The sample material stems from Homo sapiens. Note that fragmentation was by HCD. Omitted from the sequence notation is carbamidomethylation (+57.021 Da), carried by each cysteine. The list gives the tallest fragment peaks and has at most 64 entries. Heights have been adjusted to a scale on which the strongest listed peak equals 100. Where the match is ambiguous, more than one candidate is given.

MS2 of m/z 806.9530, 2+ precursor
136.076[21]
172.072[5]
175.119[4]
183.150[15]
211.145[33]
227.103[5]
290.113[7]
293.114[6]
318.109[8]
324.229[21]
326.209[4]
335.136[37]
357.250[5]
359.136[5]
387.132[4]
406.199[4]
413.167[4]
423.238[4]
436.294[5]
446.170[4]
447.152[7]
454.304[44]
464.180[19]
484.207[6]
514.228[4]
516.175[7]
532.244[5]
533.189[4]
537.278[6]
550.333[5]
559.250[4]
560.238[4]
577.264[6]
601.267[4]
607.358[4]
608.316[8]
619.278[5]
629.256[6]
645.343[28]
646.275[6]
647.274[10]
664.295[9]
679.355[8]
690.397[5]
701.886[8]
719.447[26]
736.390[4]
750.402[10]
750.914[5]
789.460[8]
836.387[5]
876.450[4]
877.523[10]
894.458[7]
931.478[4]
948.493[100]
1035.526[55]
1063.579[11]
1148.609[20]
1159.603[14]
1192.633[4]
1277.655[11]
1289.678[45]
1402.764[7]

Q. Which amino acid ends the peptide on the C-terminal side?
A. K, lysine.

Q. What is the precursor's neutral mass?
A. The calculation (m/z − 1.00728) × 2 returns 1611.891 Da.

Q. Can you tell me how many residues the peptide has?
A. 16 residues long.

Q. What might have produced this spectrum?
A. IPLPEGEASPPAPPLK
Assignment confidence: almost certain

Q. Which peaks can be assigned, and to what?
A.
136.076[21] unassigned
172.072[5] unassigned
175.119[4] unassigned
183.150[15] a2
211.145[33] b2
227.103[5] internal PE
290.113[7] unassigned
293.114[6] unassigned
318.109[8] unassigned
324.229[21] b3
326.209[4] unassigned
335.136[37] unassigned
357.250[5] y3
359.136[5] unassigned
387.132[4] unassigned
406.199[4] unassigned
413.167[4] internal PEGE
423.238[4] unassigned
436.294[5] y4-H2O
446.170[4] unassigned
447.152[7] unassigned
454.304[44] y4
464.180[19] unassigned
484.207[6] internal PEGEA
514.228[4] unassigned
516.175[7] unassigned
532.244[5] unassigned
533.189[4] unassigned
537.278[6] unassigned
550.333[5] unassigned
559.250[4] unassigned
560.238[4] unassigned
577.264[6] unassigned
601.267[4] unassigned
607.358[4] unassigned
608.316[8] unassigned
619.278[5] unassigned
629.256[6] unassigned
645.343[28] y13^2+
646.275[6] unassigned
647.274[10] unassigned
664.295[9] unassigned
679.355[8] unassigned
690.397[5] unassigned
701.886[8] y14^2+
719.447[26] y7
736.390[4] b7
750.402[10] unassigned
750.914[5] unassigned
789.460[8] y8-NH3
836.387[5] unassigned
876.450[4] b9-H2O
877.523[10] y9
894.458[7] b9
931.478[4] unassigned
948.493[100] unassigned
1035.526[55] unassigned
1063.579[11] y11
1148.609[20] unassigned
1159.603[14] b12
1192.633[4] y12
1277.655[11] unassigned
1289.678[45] y13
1402.764[7] y14

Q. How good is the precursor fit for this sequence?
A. The theoretical m/z is 806.9509, which gives an error of +2.6 ppm.

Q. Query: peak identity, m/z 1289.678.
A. The peak at m/z 1289.678 is the ion y13, which here means the last 13 residues (PEGEASPPAPPLK), charge 1+.

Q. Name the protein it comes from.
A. V-type proton ATPase 116 kDa subunit a 2 (ATP6V0A2, Q9Y487), residues 77 to 92.

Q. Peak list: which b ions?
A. b2, b3, b7, b9 and b12.